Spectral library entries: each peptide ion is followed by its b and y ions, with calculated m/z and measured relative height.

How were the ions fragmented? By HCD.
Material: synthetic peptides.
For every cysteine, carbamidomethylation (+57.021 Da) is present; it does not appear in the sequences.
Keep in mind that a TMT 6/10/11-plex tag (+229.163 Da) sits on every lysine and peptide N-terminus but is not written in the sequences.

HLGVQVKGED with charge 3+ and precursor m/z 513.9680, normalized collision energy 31
134.045 3 y1
240.660 4 b2++
269.171 33 b3++
318.705 25 b4++
320.109 2 y3
367.229 22 b1
382.734 100 b5++
388.721 2 y5++
432.269 13 b6++
452.750 5 y6++
480.313 11 b2
502.285 3 y7++
537.335 40 b3
610.898 16 b7++
636.403 36 b4
639.408 5 b8++
677.367 36 y4
703.930 1 b9++
764.462 9 b5
776.435 25 y5
904.494 7 y6

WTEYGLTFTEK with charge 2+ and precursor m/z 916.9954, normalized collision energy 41
376.276 89 y1
416.250 69 b1
505.318 35 y2
517.297 44 b2
606.366 40 y3
646.340 100 b3
753.434 40 y4
809.403 29 b4
854.482 35 y5
866.425 67 b5
967.566 4 y6
979.509 22 b6
1024.588 34 y7
1080.556 23 b7
1187.651 16 y8
1316.694 5 y9
1417.741 12 y10

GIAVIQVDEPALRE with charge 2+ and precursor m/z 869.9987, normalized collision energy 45
148.060 1 y1
287.192 77 b1
304.162 9 y2
400.276 67 b2
417.246 4 y3
471.313 100 b3
488.283 2 y4
570.381 74 b4
585.336 79 y5
683.465 21 b5
714.378 26 y6
811.524 13 b6
829.405 2 y7
910.592 1 b7
928.473 1 y8
1025.619 5 b8
1056.532 1 y9
1154.662 1 b9
1169.616 2 y10
1339.722 1 y12
1452.806 1 y13

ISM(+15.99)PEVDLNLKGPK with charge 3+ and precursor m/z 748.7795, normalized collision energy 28
343.254 33 b1
530.350 33 y3
577.322 17 b3
614.413 100 y7++
721.461 33 y9++
834.508 50 y11++
857.994 17 b11++

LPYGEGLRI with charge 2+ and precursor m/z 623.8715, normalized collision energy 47
132.102 5 y1
288.203 10 y2
343.254 100 b1
440.307 9 b2
458.309 24 y4
603.370 14 b3
644.373 10 y6
660.392 18 b4
789.434 11 b5
807.436 8 y7
846.456 15 b6
904.489 36 y8

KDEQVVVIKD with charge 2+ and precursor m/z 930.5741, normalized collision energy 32
491.303 43 y2
529.816 12 b5++
579.350 18 b6++
579.850 15 y8++
587.428 39 b1
604.387 38 y3
628.884 26 b7++
685.426 11 b8++
702.455 59 b2
703.455 39 y4
802.524 24 y5
831.498 13 b3
864.055 100 b9++
901.592 9 y6
959.556 22 b4
1029.651 11 y7
1058.625 28 b5
1157.693 36 b6
1158.693 35 y8
1256.761 42 b7
1273.720 13 y9
1369.846 18 b8

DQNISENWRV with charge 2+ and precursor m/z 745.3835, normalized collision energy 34
274.187 11 y2
345.197 100 b1
460.267 11 y3
473.256 33 b2
574.310 36 y4
587.299 89 b3
686.844 33 b9++
700.383 49 b4
703.352 4 y5
787.415 31 b5
790.384 22 y6
903.468 9 y7
916.457 40 b6
1017.511 13 y8
1030.500 47 b7
1145.570 44 y9
1216.580 9 b8

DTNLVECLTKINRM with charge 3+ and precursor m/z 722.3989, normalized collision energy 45
306.159 7 y2
345.197 43 b1
420.202 4 y3
446.245 19 b2
533.286 11 y4
560.288 100 b3
673.372 64 b4
746.912 3 y10++
772.440 21 b5
873.497 7 b11++
890.544 2 y5
901.483 12 b6
930.519 2 b12++
991.592 6 y6
1061.513 6 b7
1264.707 6 y8
1393.749 5 y9

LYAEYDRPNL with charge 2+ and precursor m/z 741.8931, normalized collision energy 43
132.102 3 y1
246.145 19 y2
343.198 41 y3
343.254 100 b1
499.299 55 y4
506.318 59 b2
570.798 7 b7++
577.355 62 b3
614.326 4 y5
706.397 72 b4
777.389 14 y6
869.461 8 b5
906.432 4 y7
977.469 7 y8
984.488 27 b6
1140.532 13 y9

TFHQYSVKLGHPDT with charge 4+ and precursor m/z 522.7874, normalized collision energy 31
308.176 27 b3++
332.145 100 y3
372.206 80 b4++
453.737 13 b5++
478.286 60 b2
483.947 33 b8+++
497.253 13 b6++
498.787 13 y7++
521.641 20 b9+++
540.648 40 b10+++
586.335 73 b11+++
591.838 27 y9++
615.345 60 b3
673.369 47 y10++
725.416 7 b8++
737.399 13 y11++
743.404 13 b4
810.469 33 b10++

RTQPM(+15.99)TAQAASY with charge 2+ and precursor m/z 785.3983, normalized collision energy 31
182.081 17 y1
269.113 34 y2
340.150 4 y3
386.271 5 b1
411.187 3 y4
480.760 7 b6++
487.319 2 b2
516.279 15 b7++
539.246 3 y5
580.308 81 b8++
615.378 28 b3
615.827 97 b9++
651.345 100 b10++
694.861 50 b11++
712.430 1 b4
859.466 3 b5
955.419 6 y9
960.513 3 b6
1031.551 9 b7
1159.609 10 b8
1230.646 9 b9
1301.683 9 b10
1388.715 1 b11

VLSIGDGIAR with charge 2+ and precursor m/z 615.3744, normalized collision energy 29
175.119 21 y1
329.239 31 b1
416.262 100 y4
442.323 16 b2
529.355 7 b3
588.310 8 y6
642.439 8 b4
701.394 6 y7
788.426 17 y8
814.487 79 b6
871.509 17 b7
901.510 36 y9
984.593 14 b8
1055.630 18 b9